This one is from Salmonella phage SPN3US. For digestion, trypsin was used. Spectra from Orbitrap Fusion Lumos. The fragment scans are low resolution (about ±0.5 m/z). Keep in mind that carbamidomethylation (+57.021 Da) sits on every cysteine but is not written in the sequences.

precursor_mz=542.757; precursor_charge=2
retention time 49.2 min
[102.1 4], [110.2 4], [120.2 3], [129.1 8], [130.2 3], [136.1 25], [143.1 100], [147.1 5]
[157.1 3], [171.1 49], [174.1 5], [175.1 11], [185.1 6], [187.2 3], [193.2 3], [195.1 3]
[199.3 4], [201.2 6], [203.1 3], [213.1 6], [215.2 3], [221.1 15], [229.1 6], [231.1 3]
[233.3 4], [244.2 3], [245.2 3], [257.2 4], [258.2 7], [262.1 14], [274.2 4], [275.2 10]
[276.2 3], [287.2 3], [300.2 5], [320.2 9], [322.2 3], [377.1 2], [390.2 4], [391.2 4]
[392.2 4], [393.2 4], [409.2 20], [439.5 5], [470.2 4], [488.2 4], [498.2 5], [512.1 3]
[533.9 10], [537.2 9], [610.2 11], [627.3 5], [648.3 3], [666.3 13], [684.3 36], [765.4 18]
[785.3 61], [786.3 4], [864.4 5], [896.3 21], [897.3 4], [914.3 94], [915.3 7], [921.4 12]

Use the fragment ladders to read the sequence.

The uncharged mass of the precursor at m/z 542.757 (2+) is 1083.499 Da.

Take water plus a proton (19.018) as the start and read the y series from the C-terminus:
y1 175.1: +156.1 = R
y2 262.1: +87.0 = S
y3 409.2: +147.1 = F
y ion 627.3: +218.1 = a gap that fits A + F, or A + M(+15.99), or M + S (order open)
y ion 684.3: +57.0 = G
y ion 785.3: +101.0 = T
y ion 914.3: +129.0 = E
Remainder from the last y ion to MH+: 170.2 = a gap that fits A + V, or G + L/I (order open)

b series, read from the N-terminus, beginning at a proton (1.007):
b2 171.1: +170.1 = a gap that fits A + V, or G + L/I (order open)
b3 300.2: +129.1 = E

Sequence with mass gaps: [170.1]ETG[218.1]FSR.

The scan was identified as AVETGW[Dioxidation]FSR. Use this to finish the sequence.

AV accounts for the 170.1 gap (calc. 170.106).
W[Dioxidation] accounts for the 218.1 gap (calc. 218.069).
Its calculated mass is 1083.499 Da, and the precursor gives 1083.499.

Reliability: very likely, 90%
Annotation: 143.1: a2; 914.3: y7; 785.3: y6; 171.1: b2; 684.3: y5; 896.3: y7-H2O; 409.2: y3; 262.1: y2; 666.3: y5-H2O; 175.1: y1; 610.2: y4-NH3; 533.9: precursor-H2O(2+); 915.3: y7 13C; 300.2: b3; 627.3: y4; 392.2: y3-NH3; 391.2: y3-H2O; 786.3: y6 13C; 157.1: y1-H2O; 244.2: y2-H2O; 648.3: a6